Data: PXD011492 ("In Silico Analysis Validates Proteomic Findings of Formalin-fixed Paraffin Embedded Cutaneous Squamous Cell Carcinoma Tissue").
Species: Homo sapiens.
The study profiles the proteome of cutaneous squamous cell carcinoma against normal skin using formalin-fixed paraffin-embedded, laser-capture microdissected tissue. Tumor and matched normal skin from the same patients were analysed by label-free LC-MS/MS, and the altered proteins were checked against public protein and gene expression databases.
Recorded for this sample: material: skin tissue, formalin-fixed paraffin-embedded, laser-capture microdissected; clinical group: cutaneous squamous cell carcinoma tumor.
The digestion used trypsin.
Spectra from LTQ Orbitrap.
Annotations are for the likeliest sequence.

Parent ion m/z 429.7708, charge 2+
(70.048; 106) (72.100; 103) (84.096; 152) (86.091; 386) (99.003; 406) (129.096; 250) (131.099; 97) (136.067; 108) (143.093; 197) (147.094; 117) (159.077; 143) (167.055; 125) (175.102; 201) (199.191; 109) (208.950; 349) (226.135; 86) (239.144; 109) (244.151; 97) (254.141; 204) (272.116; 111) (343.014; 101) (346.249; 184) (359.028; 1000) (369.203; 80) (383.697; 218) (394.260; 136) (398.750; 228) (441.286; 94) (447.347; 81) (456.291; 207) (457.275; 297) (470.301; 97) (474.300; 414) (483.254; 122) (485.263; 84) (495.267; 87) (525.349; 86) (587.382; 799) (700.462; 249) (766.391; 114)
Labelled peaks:
* 346.25 = y3 +KAK
* 474.30 = y4 +Q
* 587.38 = y5 +I
* 700.46 = y6 +L
* 394.26 = y7++ +S
* 159.08 = b2 +AS
* 456.29 = y4-H2O
* 457.28 = y4-NH3
Matches:
  ASLIQKAK, probability 98%
Elemental formula: C38H71N11O11 | Calculated monoisotopic mass: 857.5335 Da | Precursor error: -7.5 ppm | Intensity explained: 30% | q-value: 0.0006 | Measured neutral mass: 857.527 Da | Order not fixed by the main ion series: K6-K8